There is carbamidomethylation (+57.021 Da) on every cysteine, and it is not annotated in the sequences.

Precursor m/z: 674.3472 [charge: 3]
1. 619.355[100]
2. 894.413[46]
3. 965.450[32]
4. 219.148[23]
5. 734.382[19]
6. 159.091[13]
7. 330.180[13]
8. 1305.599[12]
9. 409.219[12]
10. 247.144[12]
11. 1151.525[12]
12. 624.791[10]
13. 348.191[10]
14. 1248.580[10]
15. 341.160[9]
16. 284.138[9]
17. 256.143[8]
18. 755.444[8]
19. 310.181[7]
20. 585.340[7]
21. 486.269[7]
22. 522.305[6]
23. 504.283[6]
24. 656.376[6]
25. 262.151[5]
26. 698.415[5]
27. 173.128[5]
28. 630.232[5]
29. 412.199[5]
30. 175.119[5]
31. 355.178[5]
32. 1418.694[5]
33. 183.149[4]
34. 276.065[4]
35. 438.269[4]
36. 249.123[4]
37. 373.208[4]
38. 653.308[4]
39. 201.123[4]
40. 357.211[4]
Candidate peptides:
  VFTVGVLGPWACDPIFSR, 99%
Molecular formula: C95H141N23O24S
Theoretical neutral mass: 2020.0241 Da
Bond coverage: 15 of 17
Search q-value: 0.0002
Species: Homo sapiens
Annotated peaks: y1 (175.119), y2 (262.151), y3 (409.219), y4 (522.305), y5 (619.355), y5++ (310.181), y6 (734.382), y7 (894.413), y8 (965.450), y9 (1151.525), y10 (1248.580), y10++ (624.791), y11 (1305.599), y11++ (653.308), y12 (1418.694), b2 (247.144), b3 (348.191), b5 (504.283), b3-H2O (330.180), b5-H2O (486.269), b6-H2O (585.340), b8-H2O (755.444), a2 (219.148), TV-CO internal (173.128), TV internal (201.123), FT internal (249.123), PW-CO internal (256.143), CD internal (276.065), PW internal (284.138), GPW internal (341.160), PWA internal (355.178), TVGV internal (357.211), GPWA internal (412.199), PWACD internal (630.232), imm(W) (159.091)

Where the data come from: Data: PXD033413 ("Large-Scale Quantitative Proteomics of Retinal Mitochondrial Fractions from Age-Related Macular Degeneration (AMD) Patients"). Taxonomy: Homo sapiens. Recorded for this sample: material: retinal pigment epithelium, organelle-enriched fraction; clinical group: early AMD (Minnesota Grading System stage 2). The protease used was trypsin. Instrument | Orbitrap Fusion Lumos.